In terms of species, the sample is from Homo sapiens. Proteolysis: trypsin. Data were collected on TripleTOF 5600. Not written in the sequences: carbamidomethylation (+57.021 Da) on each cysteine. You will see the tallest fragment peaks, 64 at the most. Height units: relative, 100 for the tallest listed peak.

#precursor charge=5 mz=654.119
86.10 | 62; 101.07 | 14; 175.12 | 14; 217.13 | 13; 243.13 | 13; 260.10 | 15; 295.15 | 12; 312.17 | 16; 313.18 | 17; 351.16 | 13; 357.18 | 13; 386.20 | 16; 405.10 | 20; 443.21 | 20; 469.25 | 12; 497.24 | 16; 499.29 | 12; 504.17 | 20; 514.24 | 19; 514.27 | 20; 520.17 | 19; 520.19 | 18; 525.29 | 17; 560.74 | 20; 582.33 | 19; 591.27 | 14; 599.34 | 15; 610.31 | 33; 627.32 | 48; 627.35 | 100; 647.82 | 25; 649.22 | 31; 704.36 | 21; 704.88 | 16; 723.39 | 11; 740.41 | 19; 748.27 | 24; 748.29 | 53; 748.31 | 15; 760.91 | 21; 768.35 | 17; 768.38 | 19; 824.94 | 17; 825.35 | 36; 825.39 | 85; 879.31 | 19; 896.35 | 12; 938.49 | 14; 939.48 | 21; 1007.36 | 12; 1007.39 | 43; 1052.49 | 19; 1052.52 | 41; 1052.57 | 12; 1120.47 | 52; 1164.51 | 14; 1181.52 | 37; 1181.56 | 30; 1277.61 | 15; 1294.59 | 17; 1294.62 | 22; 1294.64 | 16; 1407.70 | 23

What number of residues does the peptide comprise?
The peptide is 28 residues long.

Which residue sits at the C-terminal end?
It is arginine (R).

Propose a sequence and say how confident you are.
ALQSNIIPFCDEVMQLLLENLGNENVHR, 0.99

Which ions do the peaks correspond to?
imm L/I = 86.10 | imm Q = 101.07 | y1 = 175.12 | internal-MQ = 260.10 | y2-NH3 = 295.15 | y2 = 312.17 | b3 = 313.18 | internal-LEN = 357.18 | b5-NH3 = 497.24 | internal-CDEV = 504.17 | b5 = 514.27 | y4 = 525.29 | b6-NH3 = 610.31 | b6 = 627.35 | y11++ = 647.82 | y12++ = 704.36 | b7-NH3 = 723.39 | internal-PFCDEV = 748.29 | y13++ = 760.91 | y6 = 768.38 | y14++ = 824.94 | y7 = 825.39 | y8 = 938.49 | y9 = 1052.52 | y10 = 1181.56 | y11-NH3 = 1277.61 | y11 = 1294.64